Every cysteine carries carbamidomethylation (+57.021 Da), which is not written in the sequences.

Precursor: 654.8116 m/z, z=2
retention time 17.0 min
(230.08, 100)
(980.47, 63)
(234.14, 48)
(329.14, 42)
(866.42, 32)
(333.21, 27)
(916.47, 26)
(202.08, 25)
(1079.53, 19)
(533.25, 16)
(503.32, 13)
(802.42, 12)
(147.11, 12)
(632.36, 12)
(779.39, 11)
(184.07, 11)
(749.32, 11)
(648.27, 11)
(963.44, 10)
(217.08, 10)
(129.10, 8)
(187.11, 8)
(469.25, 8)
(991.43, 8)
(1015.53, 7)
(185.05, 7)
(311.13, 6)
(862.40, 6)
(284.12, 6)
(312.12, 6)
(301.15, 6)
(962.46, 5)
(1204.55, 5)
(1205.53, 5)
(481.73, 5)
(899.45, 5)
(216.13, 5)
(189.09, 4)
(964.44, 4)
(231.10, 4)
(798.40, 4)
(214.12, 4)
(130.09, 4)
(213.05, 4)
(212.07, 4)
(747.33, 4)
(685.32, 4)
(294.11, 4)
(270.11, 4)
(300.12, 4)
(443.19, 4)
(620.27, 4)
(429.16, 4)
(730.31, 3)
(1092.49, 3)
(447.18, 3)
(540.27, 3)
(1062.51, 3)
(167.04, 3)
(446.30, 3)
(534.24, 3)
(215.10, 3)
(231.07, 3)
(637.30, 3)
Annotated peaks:
y1+ 147.11
y2+ 234.14
y3+ 333.21
y4+ 446.30
y5+ 503.32
y6+ 632.36
y7+ 779.39
y8+ 866.42
y9+ 980.47
y10+ 1079.53
y10++ 540.27
b2+ 230.08
b3+ 329.14
b4+ 443.19
y1-H2O+ 129.10
y1-NH3+ 130.09
y2-H2O+ 216.13
y8-CH4SO+ 802.42
y9-CH4SO+ 916.47
y9-H2O+ 962.46
y9-NH3+ 963.44
y9-H2O++ 481.73
y10-CH4SO+ 1015.53
y10-NH3+ 1062.51
b2-H2O+ 212.07
b2-NH3+ 213.05
b3-H2O+ 311.13
b3-NH3+ 312.12
a2+ 202.08
a3+ 301.15
VS internal 187.11
VN internal 214.12
DV internal 215.10
Call: NDVNSM[Oxidation]EGIVSK
Conf.: 99%
Modifications: oxidation on M6 | Precursor mass error: +4.5 ppm | Bond coverage: 10 of 11 | Species: Caenorhabditis elegans | Measured neutral mass: 1307.609 Da | Residues whose order the peaks leave open: N1-D2

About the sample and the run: The material is from Caenorhabditis elegans. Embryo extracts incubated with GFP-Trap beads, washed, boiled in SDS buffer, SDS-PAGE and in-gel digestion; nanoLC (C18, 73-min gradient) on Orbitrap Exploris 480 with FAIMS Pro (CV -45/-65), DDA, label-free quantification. Conditions of this sample: material: embryos; treatment: heat stress (26 °C); extract: GFP-Trap immunoprecipitation. Digestion protease: trypsin. Note that the data were acquired on Orbitrap Exploris 480 with HCD fragmentation.